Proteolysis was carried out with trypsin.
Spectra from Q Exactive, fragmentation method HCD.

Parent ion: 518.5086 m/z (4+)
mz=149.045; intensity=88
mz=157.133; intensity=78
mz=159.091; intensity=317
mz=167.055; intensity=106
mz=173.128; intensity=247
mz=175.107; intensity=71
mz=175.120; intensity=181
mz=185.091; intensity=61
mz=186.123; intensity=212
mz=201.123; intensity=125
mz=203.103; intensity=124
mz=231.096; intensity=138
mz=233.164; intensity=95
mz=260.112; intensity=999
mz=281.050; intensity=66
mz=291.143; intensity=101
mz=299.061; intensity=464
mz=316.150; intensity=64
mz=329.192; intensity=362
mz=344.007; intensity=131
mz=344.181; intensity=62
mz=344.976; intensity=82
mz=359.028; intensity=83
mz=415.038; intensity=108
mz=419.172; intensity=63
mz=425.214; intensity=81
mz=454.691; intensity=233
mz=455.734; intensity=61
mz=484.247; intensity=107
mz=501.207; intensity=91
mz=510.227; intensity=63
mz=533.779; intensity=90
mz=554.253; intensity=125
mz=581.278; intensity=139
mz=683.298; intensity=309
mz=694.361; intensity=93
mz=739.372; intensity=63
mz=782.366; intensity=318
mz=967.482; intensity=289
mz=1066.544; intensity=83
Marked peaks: imm. W (159.091); a(2) (175.107); y(1) (175.120); b(2)-H2O (185.091); b(2) (203.103); y(3) (425.214); y(7)^2+ (455.734); y(8)^2+ (484.247); y(9)^2+ (533.779); b(11)^2+ (581.278); y(8) (967.482); y(9) (1066.544)
Putative peptide: TTQKEGSSWVGEVEKYSR, 90%
Chemical formula: C89H139N25O32
Error: +1.7 ppm
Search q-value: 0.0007
Observed mass: 2070.005 Da
Order not fixed by the main ion series: Q3-W9, E12-K15, Y16-S17